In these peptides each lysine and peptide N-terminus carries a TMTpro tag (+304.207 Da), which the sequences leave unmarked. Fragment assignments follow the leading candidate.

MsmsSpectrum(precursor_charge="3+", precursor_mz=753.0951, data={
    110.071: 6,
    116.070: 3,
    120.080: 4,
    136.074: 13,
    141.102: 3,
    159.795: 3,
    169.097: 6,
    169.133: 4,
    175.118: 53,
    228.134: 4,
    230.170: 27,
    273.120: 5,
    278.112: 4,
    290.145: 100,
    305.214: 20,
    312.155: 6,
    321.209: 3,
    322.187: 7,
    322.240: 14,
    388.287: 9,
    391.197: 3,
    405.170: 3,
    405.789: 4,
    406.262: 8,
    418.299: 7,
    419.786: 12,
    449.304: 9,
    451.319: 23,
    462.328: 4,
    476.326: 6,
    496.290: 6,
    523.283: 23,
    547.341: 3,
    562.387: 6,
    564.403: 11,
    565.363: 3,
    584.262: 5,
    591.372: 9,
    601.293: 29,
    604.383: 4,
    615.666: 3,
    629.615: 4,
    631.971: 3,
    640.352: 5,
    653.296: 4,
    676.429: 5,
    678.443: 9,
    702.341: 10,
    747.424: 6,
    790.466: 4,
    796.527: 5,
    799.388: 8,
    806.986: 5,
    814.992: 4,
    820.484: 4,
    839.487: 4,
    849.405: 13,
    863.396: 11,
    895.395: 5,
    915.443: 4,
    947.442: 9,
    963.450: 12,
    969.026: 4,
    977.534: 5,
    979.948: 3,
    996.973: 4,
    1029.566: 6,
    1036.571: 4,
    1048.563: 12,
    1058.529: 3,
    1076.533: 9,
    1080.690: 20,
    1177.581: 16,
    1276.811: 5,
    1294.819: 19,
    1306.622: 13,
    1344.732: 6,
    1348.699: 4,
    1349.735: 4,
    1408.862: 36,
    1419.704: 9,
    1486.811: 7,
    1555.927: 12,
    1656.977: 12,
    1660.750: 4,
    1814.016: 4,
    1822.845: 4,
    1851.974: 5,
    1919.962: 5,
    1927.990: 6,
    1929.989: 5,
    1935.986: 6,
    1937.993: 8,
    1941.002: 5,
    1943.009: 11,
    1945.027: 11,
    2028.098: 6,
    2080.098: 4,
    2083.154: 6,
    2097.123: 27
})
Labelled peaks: y1 +R (175.118); y2 +D (290.145); y3 +D (405.170); y5 +PV (601.293); y6 +T (702.341); y7 +F (849.405); y8 +N (963.450); y9 +L (1076.533); y10 +T (1177.581); y11 +E (1306.622); y12 +I (1419.704); b1 +T (406.262); b2^2 +K (419.786); b3^2 +I (476.326); b4 +E (1080.690); b5^2 +T (591.372); b6 +L (1294.819); b7 +N (1408.862); b8 +F (1555.927); b9 +T (1656.977); b13 (2083.154); y2-NH3 (273.120); y5-NH3 (584.262); y9-H2O (1058.529); b6-H2O (1276.811); b9-NH3^2 (820.484); int. LN (228.134); int. PVD (312.155); imm F (120.080); whole tag (305.214)
Potential peptides: {"TKIETLNFTPVDDR": 0.99}
Modifications: only the fixed ones
Formula: C88[13C]14H167N21[15N]4O31
Monoisotopic mass: 2256.2611 Da
Precursor mass error: +1.1 ppm
Matched intensity: 49%
Bond coverage: 12 of 13
Protein match: Nebulin (Neb, A0A571BF58)
Species: Mus musculus
Neutral mass: 2256.263 Da

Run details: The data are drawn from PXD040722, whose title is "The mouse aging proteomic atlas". Taxon: Mus musculus. Recorded for this sample: strain: C57BL/6J; genotype: wild type; mixed in run: ages 6, 15, 24 and 30 months. Digest: trypsin. MS/MS acquired on Orbitrap Fusion Lumos.